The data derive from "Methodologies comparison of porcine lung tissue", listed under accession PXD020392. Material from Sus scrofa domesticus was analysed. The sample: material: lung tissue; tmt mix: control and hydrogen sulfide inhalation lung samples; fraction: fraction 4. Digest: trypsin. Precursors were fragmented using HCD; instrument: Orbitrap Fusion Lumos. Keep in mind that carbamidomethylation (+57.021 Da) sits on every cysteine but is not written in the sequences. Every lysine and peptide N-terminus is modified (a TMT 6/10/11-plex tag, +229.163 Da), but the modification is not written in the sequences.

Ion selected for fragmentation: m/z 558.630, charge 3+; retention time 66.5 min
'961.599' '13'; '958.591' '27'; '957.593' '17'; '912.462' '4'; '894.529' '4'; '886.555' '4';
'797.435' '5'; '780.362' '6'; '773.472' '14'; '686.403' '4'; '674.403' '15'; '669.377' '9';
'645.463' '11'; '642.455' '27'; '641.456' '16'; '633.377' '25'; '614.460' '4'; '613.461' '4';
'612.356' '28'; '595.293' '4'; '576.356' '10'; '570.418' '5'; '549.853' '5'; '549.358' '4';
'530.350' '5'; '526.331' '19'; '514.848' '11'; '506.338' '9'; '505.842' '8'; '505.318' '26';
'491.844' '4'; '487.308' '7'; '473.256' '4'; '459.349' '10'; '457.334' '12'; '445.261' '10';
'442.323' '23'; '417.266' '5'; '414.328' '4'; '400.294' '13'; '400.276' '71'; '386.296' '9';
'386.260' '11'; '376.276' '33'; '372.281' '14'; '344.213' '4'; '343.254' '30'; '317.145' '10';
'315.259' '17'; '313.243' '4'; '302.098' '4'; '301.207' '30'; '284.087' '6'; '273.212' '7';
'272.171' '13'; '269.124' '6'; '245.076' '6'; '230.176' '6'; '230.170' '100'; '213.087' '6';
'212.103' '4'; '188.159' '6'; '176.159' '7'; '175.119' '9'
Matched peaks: y1 +K = 376.276, y2 +E = 505.318, y3 +A = 576.356, y4 +G = 633.377, b1 +A = 301.207, b2 +V = 400.276, b4 +PD = 612.356, b5 +G = 669.377, b6 +Q = 797.435, b7 +D = 912.462, y2-H2O = 487.308, a1 = 273.212, a2 = 372.281, internal-DEG-H2O = 284.087, internal-DEG = 302.098, cleaved tag = 230.170
Matches:
* AVPDGQDEGAEK (99%)
Intensity explained: 45%
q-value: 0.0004
Residues whose order the peaks leave open: P3-D4